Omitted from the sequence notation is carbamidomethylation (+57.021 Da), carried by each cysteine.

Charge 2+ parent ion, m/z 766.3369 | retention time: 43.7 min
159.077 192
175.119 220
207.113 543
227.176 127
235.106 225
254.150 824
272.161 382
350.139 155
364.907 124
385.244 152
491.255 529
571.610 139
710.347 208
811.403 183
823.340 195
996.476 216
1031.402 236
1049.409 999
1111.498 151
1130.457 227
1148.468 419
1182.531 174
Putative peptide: SFDADGQTGEVSYR (confident)
Modified residues: none | Calculated monoisotopic mass: 1530.6587 Da | Matched intensity: 31% | Bond coverage: 7 of 13 | Taxon: Cupriavidus metallidurans
Interpreted peaks:
175.119 → y1
207.113 → a2
235.106 → b2
350.139 → b3
710.347 → y6
811.403 → y7
996.476 → y9
1111.498 → y10
1182.531 → y11

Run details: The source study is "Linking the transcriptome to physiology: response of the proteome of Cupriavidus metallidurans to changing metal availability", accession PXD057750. Species of origin: Cupriavidus metallidurans CH34. Experimental condition: medium: Tris-buffered mineral salt medium with sodium gluconate. Protease for the digest: trypsin. Tandem mass spectra were obtained on Orbitrap Exploris 480 by means of HCD fragmentation.